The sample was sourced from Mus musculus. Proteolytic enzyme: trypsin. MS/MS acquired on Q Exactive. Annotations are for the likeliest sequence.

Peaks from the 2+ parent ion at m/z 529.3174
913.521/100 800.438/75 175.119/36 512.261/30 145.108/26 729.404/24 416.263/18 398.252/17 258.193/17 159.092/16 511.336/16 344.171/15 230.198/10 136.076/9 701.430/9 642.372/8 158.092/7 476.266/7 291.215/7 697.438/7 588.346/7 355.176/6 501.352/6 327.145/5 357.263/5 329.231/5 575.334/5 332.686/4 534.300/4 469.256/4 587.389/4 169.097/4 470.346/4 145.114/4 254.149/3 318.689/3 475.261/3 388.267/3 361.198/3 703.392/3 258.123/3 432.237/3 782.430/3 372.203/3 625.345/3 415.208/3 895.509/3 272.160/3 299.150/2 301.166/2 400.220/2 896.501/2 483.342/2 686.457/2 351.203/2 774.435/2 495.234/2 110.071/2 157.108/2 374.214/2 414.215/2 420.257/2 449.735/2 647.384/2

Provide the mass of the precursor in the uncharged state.
The calculation (m/z − 1.00728) × 2 returns 1056.620 Da.

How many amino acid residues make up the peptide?
Length: 8 residues.

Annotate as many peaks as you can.
175.119 y1 | 361.198 y2 | 432.237 y3 | 642.372 y5 | 729.404 y6 | 800.438 y7 | 258.193 b1 | 329.231 b2 | 416.263 b3 | 697.438 b6 | 157.108 y1-H2O | 158.092 y1-NH3 | 344.171 y2-NH3 | 415.208 y3-NH3 | 512.261 y4-NH3 | 625.345 y5-NH3 | 782.430 y7-H2O | 398.252 b3-H2O | 511.336 b4-H2O | 230.198 a1 | 388.267 a3 | 169.097 int(PA) | 254.149 int(ASL-H2O) | 258.123 int(AW) | 272.160 int(ASL) | 355.176 int(PAW) | 159.092 imm W | 145.108 tag ion

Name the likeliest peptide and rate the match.
(itraq4)-LASLPAWR (prob. 99%)